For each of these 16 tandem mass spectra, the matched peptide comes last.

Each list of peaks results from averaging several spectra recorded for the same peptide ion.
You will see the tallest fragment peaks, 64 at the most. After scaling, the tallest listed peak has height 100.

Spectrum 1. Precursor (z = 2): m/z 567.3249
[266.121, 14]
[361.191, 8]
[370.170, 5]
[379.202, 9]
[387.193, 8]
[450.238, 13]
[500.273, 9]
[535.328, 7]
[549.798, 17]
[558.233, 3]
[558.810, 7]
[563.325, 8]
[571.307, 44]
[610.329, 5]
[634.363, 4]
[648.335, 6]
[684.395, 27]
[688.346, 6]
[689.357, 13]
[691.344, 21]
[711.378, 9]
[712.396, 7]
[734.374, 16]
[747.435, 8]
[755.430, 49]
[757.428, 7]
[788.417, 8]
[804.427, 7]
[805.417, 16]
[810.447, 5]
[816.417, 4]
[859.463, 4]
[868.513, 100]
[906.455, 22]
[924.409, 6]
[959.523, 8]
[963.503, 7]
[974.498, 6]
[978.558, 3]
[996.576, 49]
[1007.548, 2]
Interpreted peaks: {"868.51": "y8", "996.58": "y9", "755.43": "y7", "571.31": "y5", "684.40": "y6", "266.12": "b2", "450.24": "b4", "379.20": "b3", "500.27": "y4", "563.33": "b5", "747.44": "b7", "959.52": "b9", "361.19": "b3-H2O", "387.19": "y3", "535.33": "a5", "558.81": "precursor-NH3++", "370.17": "y3-NH3", "634.36": "b6", "978.56": "y9-H2O"}
Proposed peptide: HQLAIALPDR
ID confidence: high, 99%

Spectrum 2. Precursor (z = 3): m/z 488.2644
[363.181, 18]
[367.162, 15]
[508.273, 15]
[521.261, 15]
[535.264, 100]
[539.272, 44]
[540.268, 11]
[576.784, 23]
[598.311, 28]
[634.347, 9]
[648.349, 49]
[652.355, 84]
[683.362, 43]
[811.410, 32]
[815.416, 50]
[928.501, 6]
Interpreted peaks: {"535.26": "y5", "652.36": "b6", "815.42": "b7", "648.35": "y6", "539.27": "b5", "811.41": "y7", "363.18": "y3", "521.26": "b5-H2O", "540.27": "b5 isotope", "634.35": "b6-H2O", "928.50": "b8"}
Proposed peptide: KPDPTIYITASEK
ID confidence: fairly high, 90%

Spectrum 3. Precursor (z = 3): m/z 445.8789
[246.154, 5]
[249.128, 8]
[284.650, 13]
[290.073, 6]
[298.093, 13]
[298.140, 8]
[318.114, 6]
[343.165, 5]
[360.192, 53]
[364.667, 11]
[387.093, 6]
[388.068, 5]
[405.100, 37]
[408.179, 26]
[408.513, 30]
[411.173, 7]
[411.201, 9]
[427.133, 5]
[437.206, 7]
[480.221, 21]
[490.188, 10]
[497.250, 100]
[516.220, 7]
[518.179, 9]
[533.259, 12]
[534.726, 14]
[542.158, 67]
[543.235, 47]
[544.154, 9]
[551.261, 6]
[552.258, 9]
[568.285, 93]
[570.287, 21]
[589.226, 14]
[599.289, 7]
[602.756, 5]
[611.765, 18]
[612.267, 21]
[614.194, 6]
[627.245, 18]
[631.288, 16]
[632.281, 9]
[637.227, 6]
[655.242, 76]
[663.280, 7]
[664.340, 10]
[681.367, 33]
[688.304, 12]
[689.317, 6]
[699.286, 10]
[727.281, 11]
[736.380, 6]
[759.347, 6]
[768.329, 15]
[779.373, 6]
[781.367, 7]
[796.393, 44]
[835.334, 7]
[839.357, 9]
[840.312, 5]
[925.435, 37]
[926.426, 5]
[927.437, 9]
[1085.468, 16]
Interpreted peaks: {"497.25": "y4", "568.29": "y5", "655.24": "b5", "542.16": "internal HC[+57.0215]ED", "360.19": "y3", "543.24": "y9++", "796.39": "y7", "925.44": "y8", "405.10": "internal C[+57.0215]ED", "681.37": "y6", "408.51": "y10+++ isotope", "408.18": "y10+++", "480.22": "y4-NH3", "612.27": "y10++ isotope", "627.25": "a5", "611.77": "y10++", "1085.47": "y9", "768.33": "b6", "534.73": "y9-NH3++", "284.65": "y5++", "298.09": "internal HC[+57.0215]", "664.34": "y6-NH3", "518.18": "internal C[+57.0215]EDI", "839.36": "b7", "249.13": "y4++", "437.21": "internal DIAH", "411.17": "b3", "551.26": "y5-NH3", "290.07": "internal C[+57.0215]E", "387.09": "internal C[+57.0215]ED-H2O", "779.37": "y7-NH3", "637.23": "b5-H2O", "427.13": "internal HC[+57.0215]E", "602.76": "y10-H2O++", "246.15": "y2", "926.43": "y8 isotope", "343.17": "y3-NH3"}
Proposed peptide: IHC[+57.0215]EDIAHNAR
ID confidence: high, 99%

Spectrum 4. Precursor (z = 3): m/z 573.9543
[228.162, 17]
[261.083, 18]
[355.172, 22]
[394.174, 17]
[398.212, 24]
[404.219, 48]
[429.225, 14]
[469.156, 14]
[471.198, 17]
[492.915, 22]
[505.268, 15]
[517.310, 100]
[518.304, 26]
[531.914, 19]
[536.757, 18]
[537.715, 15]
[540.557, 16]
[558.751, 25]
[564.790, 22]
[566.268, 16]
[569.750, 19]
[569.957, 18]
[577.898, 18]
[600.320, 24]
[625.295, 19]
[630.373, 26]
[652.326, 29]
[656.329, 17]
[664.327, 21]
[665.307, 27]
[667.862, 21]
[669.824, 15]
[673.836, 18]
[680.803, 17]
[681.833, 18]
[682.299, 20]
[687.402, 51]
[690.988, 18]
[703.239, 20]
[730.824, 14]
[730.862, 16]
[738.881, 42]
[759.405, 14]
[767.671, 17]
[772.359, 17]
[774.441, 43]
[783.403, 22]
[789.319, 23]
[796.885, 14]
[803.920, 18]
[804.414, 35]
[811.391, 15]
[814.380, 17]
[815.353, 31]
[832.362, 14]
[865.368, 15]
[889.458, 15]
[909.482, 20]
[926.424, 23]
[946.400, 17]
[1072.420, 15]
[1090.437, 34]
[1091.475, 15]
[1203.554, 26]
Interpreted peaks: {"517.31": "y5", "687.40": "y7", "404.22": "y4", "774.44": "y8", "1090.44": "b10", "815.35": "b7", "630.37": "y6", "1203.55": "b11", "682.30": "b6-H2O", "946.40": "b8", "1072.42": "b10-H2O", "429.23": "b3"}
Proposed peptide: KYHSSPDMSGIIAASR
ID confidence: fairly high, 90%

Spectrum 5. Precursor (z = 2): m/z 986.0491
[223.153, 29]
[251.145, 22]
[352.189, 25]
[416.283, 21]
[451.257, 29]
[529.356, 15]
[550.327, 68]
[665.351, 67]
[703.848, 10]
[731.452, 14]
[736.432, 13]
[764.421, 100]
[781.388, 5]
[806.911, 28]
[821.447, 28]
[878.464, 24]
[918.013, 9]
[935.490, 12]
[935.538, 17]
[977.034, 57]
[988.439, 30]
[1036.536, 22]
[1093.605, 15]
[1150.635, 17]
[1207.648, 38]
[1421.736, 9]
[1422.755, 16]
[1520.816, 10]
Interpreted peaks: {"764.42": "b7", "550.33": "b5", "665.35": "b6", "977.03": "precursor-H2O++", "1207.65": "y13", "223.15": "a2", "451.26": "b4", "821.45": "b8", "806.91": "b17++", "352.19": "b3", "878.46": "b9", "251.15": "b2", "1036.54": "b11", "416.28": "y4", "935.54": "y9", "1150.64": "y12", "529.36": "y5", "1093.61": "y11", "731.45": "y7", "736.43": "a7", "935.49": "b10", "1520.82": "y16", "1421.74": "y15"}
Proposed peptide: HLTVVDVGGGTGFTTLGIVK
ID confidence: high, 99%

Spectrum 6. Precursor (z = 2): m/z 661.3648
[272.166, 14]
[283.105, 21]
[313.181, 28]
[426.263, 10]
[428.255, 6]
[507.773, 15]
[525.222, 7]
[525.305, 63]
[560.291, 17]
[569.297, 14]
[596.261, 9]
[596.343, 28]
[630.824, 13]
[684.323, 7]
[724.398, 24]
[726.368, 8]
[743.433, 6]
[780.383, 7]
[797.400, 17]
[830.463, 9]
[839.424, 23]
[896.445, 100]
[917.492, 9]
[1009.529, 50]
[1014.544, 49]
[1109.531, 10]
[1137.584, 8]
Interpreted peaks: {"896.45": "y9", "525.31": "y5", "1009.53": "y10", "313.18": "b3", "596.34": "y6", "724.40": "y7", "839.42": "y8", "797.40": "b8", "560.29": "y11-H2O++", "569.30": "y11++", "272.17": "y2", "426.26": "b4", "1137.58": "y11", "726.37": "b7", "780.38": "b8-NH3", "428.26": "y4"}
Proposed peptide: IAQLGDQAPGVPR
ID confidence: high, 99%

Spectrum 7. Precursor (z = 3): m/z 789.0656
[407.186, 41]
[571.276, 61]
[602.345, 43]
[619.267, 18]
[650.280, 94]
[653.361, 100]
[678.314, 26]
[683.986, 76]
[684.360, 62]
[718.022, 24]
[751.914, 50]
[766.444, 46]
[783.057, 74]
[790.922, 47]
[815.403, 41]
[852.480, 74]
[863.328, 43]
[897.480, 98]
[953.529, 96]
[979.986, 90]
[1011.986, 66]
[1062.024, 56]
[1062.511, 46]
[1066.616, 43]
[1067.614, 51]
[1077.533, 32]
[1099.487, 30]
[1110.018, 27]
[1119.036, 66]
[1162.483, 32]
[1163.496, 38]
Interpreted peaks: {"953.53": "y9", "650.28": "b10++", "979.99": "y17++", "783.06": "precursor-H2O+++", "852.48": "y8", "1119.04": "y19++", "1067.61": "y10 isotope", "751.91": "y13++", "602.35": "y11++", "863.33": "b7", "1066.62": "y10", "407.19": "b3", "1163.50": "b9 isotope", "1162.48": "b9", "1110.02": "b19++", "619.27": "b5"}
Proposed peptide: KDYPDEDWLHLTGLIHDLGK
ID confidence: fairly high, 90%

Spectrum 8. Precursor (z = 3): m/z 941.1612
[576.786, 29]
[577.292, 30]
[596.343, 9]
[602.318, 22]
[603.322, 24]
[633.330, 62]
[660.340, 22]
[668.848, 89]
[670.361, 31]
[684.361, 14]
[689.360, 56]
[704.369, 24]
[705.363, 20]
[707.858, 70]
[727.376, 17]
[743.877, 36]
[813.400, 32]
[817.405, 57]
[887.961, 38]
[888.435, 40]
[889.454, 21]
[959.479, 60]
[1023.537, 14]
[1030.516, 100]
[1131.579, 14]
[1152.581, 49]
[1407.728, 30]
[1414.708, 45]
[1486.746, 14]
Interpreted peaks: {"1030.52": "y11", "668.85": "b12++", "707.86": "y15++", "633.33": "b11++", "959.48": "y10", "817.41": "y8", "1152.58": "b10", "1414.71": "y15", "888.44": "y9", "887.96": "b17-NH3++", "813.40": "b7", "577.29": "b10++ isotope", "1407.73": "b13", "576.79": "b10++", "704.37": "b13++", "602.32": "y6", "660.34": "b12-NH3++", "684.36": "b6", "1023.54": "b9"}
Proposed peptide: KANQELEPLELAAPSTVAAAQSTGTAPR
ID confidence: fairly high, 90%

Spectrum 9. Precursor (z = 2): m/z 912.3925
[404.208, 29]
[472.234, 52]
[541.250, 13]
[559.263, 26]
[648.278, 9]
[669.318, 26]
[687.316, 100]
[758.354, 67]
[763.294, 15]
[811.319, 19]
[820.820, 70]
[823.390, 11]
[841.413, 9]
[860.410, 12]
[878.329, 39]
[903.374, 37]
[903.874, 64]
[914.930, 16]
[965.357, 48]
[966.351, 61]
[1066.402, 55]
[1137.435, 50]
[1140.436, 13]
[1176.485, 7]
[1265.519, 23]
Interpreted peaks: {"687.32": "b7", "758.35": "b8", "903.87": "precursor-NH3++", "1066.40": "y9", "472.23": "b5", "1137.44": "y10", "965.36": "y8", "878.33": "y7", "903.37": "precursor-H2O++", "404.21": "y3", "669.32": "b7-H2O", "559.26": "b6", "811.32": "y15-H2O++", "763.29": "y6", "541.25": "b6-H2O", "648.28": "y5", "1176.49": "b12"}
Proposed peptide: IATADSQATSDDDEEQK
ID confidence: high, 99%

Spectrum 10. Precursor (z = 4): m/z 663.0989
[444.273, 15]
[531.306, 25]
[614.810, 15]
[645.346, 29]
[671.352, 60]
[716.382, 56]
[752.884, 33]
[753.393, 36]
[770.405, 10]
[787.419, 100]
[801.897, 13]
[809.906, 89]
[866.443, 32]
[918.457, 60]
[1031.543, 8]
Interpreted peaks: {"787.42": "y8", "809.91": "b14++", "671.35": "b12++", "918.46": "y9", "716.38": "y7", "753.39": "b13++ isotope", "752.88": "b13++", "866.44": "b15++", "645.35": "y6", "531.31": "y5", "614.81": "b11++", "444.27": "y4", "1031.54": "y10"}
Proposed peptide: KRPTIGEVESMLYNIMAANSPVTK
ID confidence: fairly high, 90%

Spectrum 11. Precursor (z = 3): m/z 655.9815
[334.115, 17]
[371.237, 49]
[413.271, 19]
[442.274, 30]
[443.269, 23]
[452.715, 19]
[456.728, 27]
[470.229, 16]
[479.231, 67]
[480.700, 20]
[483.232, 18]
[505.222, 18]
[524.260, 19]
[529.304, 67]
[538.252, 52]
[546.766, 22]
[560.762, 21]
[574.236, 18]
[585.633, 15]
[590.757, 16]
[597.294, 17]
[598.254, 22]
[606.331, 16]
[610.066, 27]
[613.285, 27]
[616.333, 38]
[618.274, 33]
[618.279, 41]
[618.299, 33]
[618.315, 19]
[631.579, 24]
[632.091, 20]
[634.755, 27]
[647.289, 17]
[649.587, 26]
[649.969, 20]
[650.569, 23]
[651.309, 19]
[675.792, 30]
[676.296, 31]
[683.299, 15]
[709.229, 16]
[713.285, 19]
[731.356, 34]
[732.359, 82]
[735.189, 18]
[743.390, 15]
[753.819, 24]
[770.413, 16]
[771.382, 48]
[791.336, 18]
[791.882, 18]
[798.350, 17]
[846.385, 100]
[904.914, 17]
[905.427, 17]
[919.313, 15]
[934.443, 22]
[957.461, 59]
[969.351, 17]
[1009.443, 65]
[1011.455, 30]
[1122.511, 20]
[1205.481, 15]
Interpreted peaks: {"846.39": "y8", "479.23": "b8++", "529.30": "y5", "1009.44": "y9", "957.46": "b8", "371.24": "y3", "771.38": "b7", "618.28": "b10++", "616.33": "y6", "731.36": "y7", "676.30": "y12++", "442.27": "y4", "675.79": "b11++", "753.82": "b13-H2O++", "598.25": "y10++", "560.76": "b9++", "649.97": "precursor-H2O+++", "505.22": "y9++", "791.34": "y14++", "483.23": "b4-NH3", "597.29": "b5-H2O", "798.35": "b14++", "470.23": "b8-H2O++", "743.39": "a7"}
Proposed peptide: KKQDN[+0.9840]GVWYDDSSAPVR
ID confidence: fairly high, 95%
Close rivals: KKQ[+0.9840]DNGVWYDDSSAPVR, very low, 5%
From protein: Phosphoenolpyruvate carboxykinase (ATP) (Q9SLZ0) | Location: 16-32

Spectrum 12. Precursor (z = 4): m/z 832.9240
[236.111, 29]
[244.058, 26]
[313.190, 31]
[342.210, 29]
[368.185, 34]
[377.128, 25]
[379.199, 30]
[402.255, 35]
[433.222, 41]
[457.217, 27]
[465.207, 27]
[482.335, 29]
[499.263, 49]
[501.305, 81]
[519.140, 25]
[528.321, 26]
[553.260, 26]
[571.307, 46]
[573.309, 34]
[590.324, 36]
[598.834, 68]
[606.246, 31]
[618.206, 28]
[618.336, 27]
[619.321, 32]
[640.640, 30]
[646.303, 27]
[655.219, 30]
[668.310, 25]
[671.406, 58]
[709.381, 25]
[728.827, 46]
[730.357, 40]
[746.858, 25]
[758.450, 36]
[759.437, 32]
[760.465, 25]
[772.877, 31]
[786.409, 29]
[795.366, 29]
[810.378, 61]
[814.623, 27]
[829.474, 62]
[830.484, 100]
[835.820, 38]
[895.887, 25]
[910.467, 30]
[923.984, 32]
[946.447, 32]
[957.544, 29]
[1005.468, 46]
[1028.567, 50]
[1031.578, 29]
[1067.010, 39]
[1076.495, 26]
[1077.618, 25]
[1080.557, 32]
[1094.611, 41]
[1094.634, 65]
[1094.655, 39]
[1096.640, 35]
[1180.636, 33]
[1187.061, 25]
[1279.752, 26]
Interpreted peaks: {"501.31": "y5", "598.83": "y13++", "829.47": "y9", "671.41": "y7", "1028.57": "y11", "1067.01": "b22++", "590.32": "b12++", "758.45": "y8", "402.26": "y4", "368.19": "internal PAAQ", "1080.56": "b11", "910.47": "b9", "957.54": "y10", "618.34": "y14-H2O++", "377.13": "internal SDSS"}
Proposed peptide: LAIGGDVFHAVVFGC[+57.0215]SDSSVGGPAAQASGLVGLGR
ID confidence: fairly high, 90%

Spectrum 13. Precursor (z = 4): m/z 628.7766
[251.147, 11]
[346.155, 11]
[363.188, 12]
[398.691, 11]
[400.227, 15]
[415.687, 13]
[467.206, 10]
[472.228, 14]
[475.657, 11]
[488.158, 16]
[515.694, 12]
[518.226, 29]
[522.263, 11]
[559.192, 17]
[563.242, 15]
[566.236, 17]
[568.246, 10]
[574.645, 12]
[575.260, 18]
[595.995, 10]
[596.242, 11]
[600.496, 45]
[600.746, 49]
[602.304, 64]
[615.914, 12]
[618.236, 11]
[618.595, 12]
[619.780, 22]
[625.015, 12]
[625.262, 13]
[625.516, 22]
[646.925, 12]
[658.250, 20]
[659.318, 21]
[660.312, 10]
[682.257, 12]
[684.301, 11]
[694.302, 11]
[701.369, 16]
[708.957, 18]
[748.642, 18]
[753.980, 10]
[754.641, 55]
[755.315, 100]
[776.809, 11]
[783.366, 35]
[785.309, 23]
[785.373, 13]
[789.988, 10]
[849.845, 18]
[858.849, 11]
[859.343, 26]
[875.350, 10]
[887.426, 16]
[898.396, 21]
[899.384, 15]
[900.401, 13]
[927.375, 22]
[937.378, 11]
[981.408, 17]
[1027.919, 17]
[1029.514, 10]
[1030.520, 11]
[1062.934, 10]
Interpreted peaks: {"754.64": "y19+++", "600.75": "y20++++ isotope", "600.50": "y20++++", "783.37": "y6", "518.23": "y8++", "785.31": "y13++", "927.38": "y15++", "898.40": "y7", "659.32": "b6", "708.96": "y18+++", "849.85": "y14-H2O++", "566.24": "y19++++", "472.23": "b8++", "618.60": "y15+++", "858.85": "y14++", "776.81": "y13-NH3++", "251.15": "b2", "346.16": "internal HHA", "398.69": "b7++", "1062.93": "y18++", "753.98": "b19+++", "660.31": "b6 isotope"}
Proposed peptide: IHHAAEHFTADC[+57.0215]SHDNRPYSF
ID confidence: fairly high, 90%
From protein: 1,4-alpha-glucan-branching enzyme 2, chloroplastic/amyloplastic (SBE1, Q08047) | Location: 763-783

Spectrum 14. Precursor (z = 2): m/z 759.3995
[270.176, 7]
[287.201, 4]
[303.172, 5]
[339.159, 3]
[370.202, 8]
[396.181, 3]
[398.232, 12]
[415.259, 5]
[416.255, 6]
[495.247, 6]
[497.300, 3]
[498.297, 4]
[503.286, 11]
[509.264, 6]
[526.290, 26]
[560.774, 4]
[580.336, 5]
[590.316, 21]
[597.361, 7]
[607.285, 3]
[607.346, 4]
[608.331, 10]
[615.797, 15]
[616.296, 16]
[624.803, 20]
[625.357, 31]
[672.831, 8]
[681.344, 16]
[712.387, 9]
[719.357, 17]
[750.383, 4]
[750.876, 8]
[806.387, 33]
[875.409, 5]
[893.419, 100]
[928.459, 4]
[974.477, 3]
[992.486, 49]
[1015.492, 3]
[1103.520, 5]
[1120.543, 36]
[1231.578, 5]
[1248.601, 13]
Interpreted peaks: {"893.42": "y8", "992.49": "y9", "1120.54": "y10", "806.39": "y7", "625.36": "b6", "526.29": "b5", "590.32": "y5", "624.80": "y11++", "719.36": "y6", "616.30": "y11-NH3++", "681.34": "y12++", "615.80": "y11-H2O++", "1248.60": "y11", "398.23": "b4", "503.29": "y4", "608.33": "b6-NH3", "712.39": "b7", "750.88": "precursor-NH3++", "672.83": "y12-NH3++", "370.20": "internal IQQ", "270.18": "b3", "597.36": "a6", "509.26": "b5-NH3", "416.26": "y3", "1231.58": "y11-NH3", "875.41": "y8-H2O", "1103.52": "y10-NH3", "303.17": "y2", "560.77": "y10++", "750.38": "precursor-H2O++", "928.46": "b9", "498.30": "a5", "607.35": "b6-H2O", "974.48": "y9-H2O", "1015.49": "b10"}
Proposed peptide: GVIQQVSSESSLQR
ID confidence: high, 99%

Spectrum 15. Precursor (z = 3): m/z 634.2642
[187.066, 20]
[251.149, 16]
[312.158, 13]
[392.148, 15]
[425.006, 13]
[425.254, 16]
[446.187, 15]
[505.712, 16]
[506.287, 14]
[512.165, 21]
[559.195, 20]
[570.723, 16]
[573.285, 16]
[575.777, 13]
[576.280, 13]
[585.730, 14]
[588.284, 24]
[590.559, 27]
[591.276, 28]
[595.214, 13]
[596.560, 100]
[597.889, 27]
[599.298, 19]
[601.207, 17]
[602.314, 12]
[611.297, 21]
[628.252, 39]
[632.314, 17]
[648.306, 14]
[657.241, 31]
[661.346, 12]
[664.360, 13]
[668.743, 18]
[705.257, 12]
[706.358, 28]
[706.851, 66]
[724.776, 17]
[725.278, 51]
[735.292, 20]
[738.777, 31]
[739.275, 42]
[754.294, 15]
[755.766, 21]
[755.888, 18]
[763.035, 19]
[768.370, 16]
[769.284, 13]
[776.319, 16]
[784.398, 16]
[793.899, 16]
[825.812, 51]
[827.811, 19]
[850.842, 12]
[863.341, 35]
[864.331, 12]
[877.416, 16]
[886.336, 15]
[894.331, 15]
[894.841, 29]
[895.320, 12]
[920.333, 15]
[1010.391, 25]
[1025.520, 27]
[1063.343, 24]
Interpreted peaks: {"596.56": "y13+++", "825.81": "y12++", "739.28": "b11++ isotope", "628.25": "precursor-H2O+++", "863.34": "y6", "657.24": "b10++", "738.78": "b11++", "894.84": "y13++ isotope", "1010.39": "y7", "588.28": "y4", "724.78": "y10++", "251.15": "b2", "505.71": "y7++", "446.19": "b7++", "894.33": "y13++", "754.29": "b6", "864.33": "y6 isotope"}
Proposed peptide: IHDSWDHFC[+57.0215]DYFMK
ID confidence: high, 99%

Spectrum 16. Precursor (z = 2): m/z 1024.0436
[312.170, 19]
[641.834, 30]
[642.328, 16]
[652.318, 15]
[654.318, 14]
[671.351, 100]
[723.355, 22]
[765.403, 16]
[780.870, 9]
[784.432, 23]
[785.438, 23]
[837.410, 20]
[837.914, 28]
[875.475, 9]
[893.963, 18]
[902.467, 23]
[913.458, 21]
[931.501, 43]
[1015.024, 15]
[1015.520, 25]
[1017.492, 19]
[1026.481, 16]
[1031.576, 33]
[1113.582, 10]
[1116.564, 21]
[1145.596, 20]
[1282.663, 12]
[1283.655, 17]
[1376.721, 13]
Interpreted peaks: {"671.35": "y5", "931.50": "y7", "641.83": "y10++", "837.91": "y13++ isotope", "1015.52": "precursor-NH3++", "902.47": "b7", "785.44": "y6 isotope", "784.43": "y6", "723.36": "y11++", "1116.56": "b9", "1145.60": "y9", "837.41": "y13++", "312.17": "y2", "1017.49": "b8", "893.96": "y14++", "1283.66": "y10 isotope", "642.33": "y10++ isotope", "765.40": "b6", "1015.02": "precursor-H2O++", "654.32": "y5-NH3", "1376.72": "b11", "1282.66": "y10", "780.87": "y12++"}
Proposed peptide: LFILDYHDVFLPYVHR
ID confidence: high, 99%

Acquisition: Sample: Zea mays. Precursors were fragmented using CID.